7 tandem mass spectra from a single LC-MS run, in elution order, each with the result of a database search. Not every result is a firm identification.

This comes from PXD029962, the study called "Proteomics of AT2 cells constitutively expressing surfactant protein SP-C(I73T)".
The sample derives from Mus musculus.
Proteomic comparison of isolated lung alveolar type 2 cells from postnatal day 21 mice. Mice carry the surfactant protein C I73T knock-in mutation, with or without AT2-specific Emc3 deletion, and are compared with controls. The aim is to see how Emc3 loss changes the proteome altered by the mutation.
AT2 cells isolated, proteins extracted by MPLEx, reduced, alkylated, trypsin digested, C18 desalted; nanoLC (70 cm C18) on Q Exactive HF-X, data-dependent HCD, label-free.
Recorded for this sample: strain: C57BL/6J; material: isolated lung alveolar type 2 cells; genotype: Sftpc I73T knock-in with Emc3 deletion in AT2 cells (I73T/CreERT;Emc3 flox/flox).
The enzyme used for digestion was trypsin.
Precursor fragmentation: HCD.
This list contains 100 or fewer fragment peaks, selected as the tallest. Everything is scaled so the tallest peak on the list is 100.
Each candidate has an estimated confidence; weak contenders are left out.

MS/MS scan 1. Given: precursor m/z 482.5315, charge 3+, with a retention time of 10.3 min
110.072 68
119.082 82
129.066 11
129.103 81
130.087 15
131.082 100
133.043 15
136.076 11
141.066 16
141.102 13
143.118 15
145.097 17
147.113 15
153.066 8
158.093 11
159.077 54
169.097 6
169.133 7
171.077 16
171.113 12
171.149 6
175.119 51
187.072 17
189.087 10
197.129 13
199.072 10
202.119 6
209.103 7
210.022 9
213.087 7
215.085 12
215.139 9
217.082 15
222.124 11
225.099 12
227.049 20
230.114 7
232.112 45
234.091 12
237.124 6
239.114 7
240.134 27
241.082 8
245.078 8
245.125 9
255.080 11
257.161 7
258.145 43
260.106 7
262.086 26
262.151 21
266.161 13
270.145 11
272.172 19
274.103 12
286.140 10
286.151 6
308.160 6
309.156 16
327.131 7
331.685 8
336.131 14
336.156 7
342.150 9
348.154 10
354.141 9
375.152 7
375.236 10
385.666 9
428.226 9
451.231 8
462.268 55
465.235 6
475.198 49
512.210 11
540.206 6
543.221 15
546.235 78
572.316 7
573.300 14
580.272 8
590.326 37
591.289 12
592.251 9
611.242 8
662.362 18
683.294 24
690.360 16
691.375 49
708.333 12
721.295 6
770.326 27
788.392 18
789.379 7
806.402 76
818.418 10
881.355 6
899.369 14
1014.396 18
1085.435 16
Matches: {"TC(cam)VADESHAGC(cam)E(-h2o)K": "high"}
Protein's organism: Bos taurus
Interpreted peaks: {"imm. H": 110.072, "y1-H2O": 129.103, "y1-NH3": 130.087, "imm. C(cam)": 133.043, "y1": 147.113, "a2": 234.091, "y2-H2O": 240.134, "y2": 258.145, "b2": 262.086, "internal VAD": 286.140, "internal ESH-H2O": 336.131, "y6^2+": 342.150, "internal ESH": 354.141, "y7^2+": 385.666, "y4": 475.198, "y10^2+": 543.221, "y5": 546.235, "y6": 683.294, "y7": 770.326, "y8-H2O": 881.355, "y8": 899.369, "y9": 1014.396, "y10": 1085.435}

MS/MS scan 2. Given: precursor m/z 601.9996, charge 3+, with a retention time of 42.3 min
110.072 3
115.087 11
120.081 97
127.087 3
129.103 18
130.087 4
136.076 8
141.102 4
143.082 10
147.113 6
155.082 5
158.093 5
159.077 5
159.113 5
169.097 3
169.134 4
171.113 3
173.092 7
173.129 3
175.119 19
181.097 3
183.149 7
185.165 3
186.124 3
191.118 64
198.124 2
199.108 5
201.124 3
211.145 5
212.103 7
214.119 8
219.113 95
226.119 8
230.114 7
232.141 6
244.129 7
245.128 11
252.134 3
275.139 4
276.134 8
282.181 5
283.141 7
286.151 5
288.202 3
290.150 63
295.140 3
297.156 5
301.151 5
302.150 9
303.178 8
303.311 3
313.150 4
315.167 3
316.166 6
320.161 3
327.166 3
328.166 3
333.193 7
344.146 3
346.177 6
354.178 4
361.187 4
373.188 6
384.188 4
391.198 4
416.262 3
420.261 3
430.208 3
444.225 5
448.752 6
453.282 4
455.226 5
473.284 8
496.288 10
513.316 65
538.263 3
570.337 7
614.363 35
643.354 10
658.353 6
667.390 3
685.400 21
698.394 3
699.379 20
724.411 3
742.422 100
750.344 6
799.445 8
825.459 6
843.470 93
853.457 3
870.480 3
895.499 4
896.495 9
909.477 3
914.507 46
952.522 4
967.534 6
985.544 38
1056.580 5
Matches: {"(cam)-SLGKGSAPPGPVPEGQIR": "very low", "SLGK(cam)GSAPPGPVPEGQIR": "very low"}
Interpreted peaks, taking the likeliest candidate: {"y1-NH3": 158.093, "y1": 175.119, "y2": 288.202, "b3-H2O": 297.156, "b3": 315.167, "y3": 416.262, "y4": 473.284, "b7": 658.353, "y6": 699.379, "y8": 895.499, "b10": 909.477, "y9": 952.522}

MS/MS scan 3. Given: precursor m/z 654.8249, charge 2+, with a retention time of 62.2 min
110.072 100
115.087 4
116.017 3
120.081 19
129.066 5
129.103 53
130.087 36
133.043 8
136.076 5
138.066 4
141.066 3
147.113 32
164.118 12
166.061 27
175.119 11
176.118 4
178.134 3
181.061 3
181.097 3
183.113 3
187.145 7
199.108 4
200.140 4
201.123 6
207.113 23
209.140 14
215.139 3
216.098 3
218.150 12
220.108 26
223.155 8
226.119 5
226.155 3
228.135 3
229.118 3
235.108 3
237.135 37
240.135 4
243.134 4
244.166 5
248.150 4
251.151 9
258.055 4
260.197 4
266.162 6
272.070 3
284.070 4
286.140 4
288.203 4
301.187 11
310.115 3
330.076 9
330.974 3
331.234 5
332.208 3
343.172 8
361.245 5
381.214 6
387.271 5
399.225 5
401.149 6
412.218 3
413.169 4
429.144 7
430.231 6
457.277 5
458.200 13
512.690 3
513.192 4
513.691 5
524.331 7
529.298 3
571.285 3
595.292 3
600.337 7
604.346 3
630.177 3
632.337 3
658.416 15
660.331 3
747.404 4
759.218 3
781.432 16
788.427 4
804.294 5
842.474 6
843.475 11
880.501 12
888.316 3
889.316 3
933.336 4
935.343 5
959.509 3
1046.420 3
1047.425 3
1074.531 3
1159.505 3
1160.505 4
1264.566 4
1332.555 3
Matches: {"C(pyrocam)GEVVQEHVIR": "moderate"}
Interpreted peaks: {"imm. H": 110.072, "a1": 116.017, "y1": 175.119, "internal GEV": 286.140, "y2": 288.203, "b3": 330.076, "y3": 387.271, "a4": 401.149, "b4": 429.144, "y4": 524.331, "y6": 781.432, "y7": 880.501}

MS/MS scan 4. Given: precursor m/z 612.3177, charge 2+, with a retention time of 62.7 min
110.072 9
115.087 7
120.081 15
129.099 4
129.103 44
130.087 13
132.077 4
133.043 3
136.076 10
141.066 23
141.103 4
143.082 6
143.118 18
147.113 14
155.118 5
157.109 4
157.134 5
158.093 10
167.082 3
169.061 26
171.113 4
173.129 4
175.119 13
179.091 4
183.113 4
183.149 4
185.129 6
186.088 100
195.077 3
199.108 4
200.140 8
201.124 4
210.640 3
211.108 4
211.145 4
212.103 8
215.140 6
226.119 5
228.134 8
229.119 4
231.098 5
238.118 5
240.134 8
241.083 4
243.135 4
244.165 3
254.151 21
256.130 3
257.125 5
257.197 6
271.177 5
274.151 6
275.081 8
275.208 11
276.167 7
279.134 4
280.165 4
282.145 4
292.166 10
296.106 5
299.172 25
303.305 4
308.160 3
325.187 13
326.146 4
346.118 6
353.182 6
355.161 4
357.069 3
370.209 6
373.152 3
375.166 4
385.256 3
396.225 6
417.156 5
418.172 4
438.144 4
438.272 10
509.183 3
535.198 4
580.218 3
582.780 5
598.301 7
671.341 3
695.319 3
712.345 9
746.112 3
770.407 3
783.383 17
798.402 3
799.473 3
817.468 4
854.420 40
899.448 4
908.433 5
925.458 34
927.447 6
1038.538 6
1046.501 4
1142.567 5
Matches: {"ANLAAANC(cam)YKK": "very high"}
Protein's organism: Mus musculus
Termini: one end was not made by the enzyme
Interpreted peaks: {"internal AA-CO": 115.087, "y1-H2O": 129.103, "y1-NH3": 130.087, "imm. C(cam)": 133.043, "imm. Y": 136.076, "internal AA": 143.082, "y1": 147.113, "internal LA-CO": 157.134, "a2": 158.093, "b2-NH3": 169.061, "internal LA": 185.129, "b2": 186.088, "internal NL-CO": 200.140, "internal NL": 228.134, "internal AAN": 257.125, "y2-H2O": 257.197, "a3": 271.177, "internal NC(cam)": 275.081, "y2": 275.208, "b3-NH3": 282.145, "internal YK": 292.166, "b3": 299.172, "internal ANC(cam)": 346.118, "b4-NH3": 353.182, "b4": 370.209, "internal AANC(cam)": 417.156, "internal NC(cam)Y": 438.144, "y3": 438.272, "internal ANC(cam)Y": 509.183, "y4": 598.301, "y5-NH3": 695.319, "y5": 712.345, "y6": 783.383, "y7": 854.420, "y8-NH3": 908.433, "y8": 925.458, "y9": 1038.538}

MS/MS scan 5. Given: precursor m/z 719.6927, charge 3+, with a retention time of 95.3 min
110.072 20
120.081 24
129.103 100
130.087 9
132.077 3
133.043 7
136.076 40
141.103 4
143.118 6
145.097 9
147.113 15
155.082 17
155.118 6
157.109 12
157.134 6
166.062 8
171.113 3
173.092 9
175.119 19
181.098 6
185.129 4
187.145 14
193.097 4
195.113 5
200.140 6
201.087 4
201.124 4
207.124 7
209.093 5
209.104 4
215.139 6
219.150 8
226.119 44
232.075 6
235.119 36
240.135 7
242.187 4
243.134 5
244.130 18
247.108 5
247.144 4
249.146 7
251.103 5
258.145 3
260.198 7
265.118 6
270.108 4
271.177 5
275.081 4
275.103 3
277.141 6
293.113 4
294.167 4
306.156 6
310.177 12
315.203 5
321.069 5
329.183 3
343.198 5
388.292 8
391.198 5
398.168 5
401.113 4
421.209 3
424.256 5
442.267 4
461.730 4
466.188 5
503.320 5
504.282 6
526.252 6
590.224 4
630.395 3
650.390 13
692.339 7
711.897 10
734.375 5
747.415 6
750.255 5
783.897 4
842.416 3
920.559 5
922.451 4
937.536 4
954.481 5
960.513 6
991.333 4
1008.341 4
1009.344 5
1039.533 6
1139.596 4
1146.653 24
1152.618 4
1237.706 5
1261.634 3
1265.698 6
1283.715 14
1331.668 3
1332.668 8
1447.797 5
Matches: {"ATAVMPDGQFK(cam)DISLSEYK": "moderate"}
Interpreted peaks: {"imm. F": 120.081, "y1-H2O": 129.103, "y1-NH3": 130.087, "imm. Y": 136.076, "a2": 145.097, "y1": 147.113, "b2-H2O": 155.082, "b2": 173.092, "b3-H2O": 226.119, "b3": 244.130, "internal PDG": 270.108, "y2": 310.177, "a4": 315.203, "b4": 343.198, "internal PDGQ": 398.168, "y3-H2O": 421.209, "y4": 526.252, "y14^2+": 842.416, "y8": 954.481, "y9": 1139.596}

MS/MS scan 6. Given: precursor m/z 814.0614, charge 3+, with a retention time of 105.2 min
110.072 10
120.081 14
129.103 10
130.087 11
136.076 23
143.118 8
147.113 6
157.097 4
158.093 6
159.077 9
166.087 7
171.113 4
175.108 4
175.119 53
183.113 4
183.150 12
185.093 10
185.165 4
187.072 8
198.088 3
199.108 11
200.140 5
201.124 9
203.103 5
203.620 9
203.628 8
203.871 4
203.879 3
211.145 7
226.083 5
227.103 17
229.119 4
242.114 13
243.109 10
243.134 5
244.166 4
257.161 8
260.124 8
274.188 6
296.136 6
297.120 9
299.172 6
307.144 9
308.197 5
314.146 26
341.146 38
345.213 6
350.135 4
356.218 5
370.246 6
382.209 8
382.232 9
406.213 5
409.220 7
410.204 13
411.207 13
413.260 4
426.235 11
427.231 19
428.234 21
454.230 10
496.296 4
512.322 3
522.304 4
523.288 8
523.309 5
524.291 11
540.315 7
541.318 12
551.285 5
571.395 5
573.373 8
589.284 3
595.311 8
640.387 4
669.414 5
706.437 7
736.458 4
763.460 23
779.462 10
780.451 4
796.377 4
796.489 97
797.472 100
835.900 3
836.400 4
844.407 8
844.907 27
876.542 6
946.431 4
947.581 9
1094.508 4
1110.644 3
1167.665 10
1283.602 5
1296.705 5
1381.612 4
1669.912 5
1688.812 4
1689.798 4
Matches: {"DAIPENLPPLTADFAEDKD(-h2o)VC(cam)K": "very low", "DAIPENLPPLTADFAED(-h2o)KDVC(cam)K": "very low", "DAIPENLPPLTADFAE(-h2o)DKDVC(cam)K": "very low", "DAIPENLPPLT(-h2o)ADFAEDKDVC(cam)K": "very low"}
Interpreted peaks, taking the likeliest candidate: {"imm. F": 120.081, "y1-H2O": 129.103, "y1-NH3": 130.087, "y1": 147.113, "a2": 159.077, "b2": 187.072, "y2": 307.144, "y3": 406.213, "y15^2+": 844.407, "y8": 946.431}

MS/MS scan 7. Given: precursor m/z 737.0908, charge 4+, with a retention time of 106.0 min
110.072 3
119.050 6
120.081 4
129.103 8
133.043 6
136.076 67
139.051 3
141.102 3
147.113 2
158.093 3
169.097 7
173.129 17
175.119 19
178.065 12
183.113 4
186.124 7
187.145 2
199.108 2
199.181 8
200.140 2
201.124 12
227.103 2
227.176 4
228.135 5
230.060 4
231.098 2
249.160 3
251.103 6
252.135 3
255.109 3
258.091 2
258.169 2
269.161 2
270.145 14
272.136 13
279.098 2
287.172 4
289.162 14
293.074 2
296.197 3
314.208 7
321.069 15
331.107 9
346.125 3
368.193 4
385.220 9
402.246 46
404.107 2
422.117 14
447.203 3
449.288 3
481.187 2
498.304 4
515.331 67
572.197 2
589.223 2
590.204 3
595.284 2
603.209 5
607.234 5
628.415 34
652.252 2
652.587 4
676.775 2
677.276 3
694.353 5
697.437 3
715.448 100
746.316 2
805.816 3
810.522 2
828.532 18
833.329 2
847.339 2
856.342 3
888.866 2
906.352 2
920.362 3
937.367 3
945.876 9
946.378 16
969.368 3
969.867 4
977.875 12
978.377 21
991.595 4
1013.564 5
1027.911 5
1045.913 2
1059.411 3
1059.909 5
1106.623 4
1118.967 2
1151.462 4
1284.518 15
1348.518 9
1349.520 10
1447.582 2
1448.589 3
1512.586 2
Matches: {"C(cam)C(cam)TK(cam)PESERM(ox)PC(cam)TEDYLSLILNR": "moderate"}
Interpreted peaks: {"a1": 133.043, "imm. Y": 136.076, "y1-NH3": 158.093, "internal LS-CO": 173.129, "y1": 175.119, "internal LS-H2O": 183.113, "internal PE-CO": 199.108, "internal LI-CO": 199.181, "internal LN-CO": 200.140, "internal LS": 201.124, "internal PE": 227.103, "internal LI": 227.176, "internal LN": 228.135, "internal TE": 231.098, "internal DY-CO": 251.103, "internal PC(cam)": 258.091, "y4^2+": 258.169, "internal TK(cam)-H2O": 269.161, "y2-NH3": 272.136, "internal DY": 279.098, "internal TK(cam)": 287.172, "y2": 289.162, "a2": 293.074, "internal LSL-H2O": 296.197, "internal LSL": 314.208, "b2": 321.069, "internal ESE": 346.125, "y3-NH3": 385.220, "y3": 402.246, "b3-H2O": 404.107, "b3": 422.117, "internal C(cam)TK(cam)": 447.203, "y4-NH3": 498.304, "y4": 515.331, "b4-H2O": 589.223, "b4-NH3": 590.204, "internal PC(cam)TED": 603.209, "b4": 607.234, "y5": 628.415, "b15^3+": 652.252, "b15^3+ M+1": 652.587, "b10^2+": 676.775, "b10^2+ M+1": 677.276, "y6-H2O": 697.437, "y6": 715.448, "internal PESERM(ox)": 746.316, "y7-H2O": 810.522, "y7": 828.532, "b6": 833.329, "b7": 920.362, "b15-NH3^2+": 969.368, "b15-NH3^2+ M+1": 969.867, "b15^2+": 977.875, "b15^2+ M+1": 978.377, "y8": 991.595, "b16^2+": 1059.411, "b16^2+ M+1": 1059.909, "y9": 1106.623}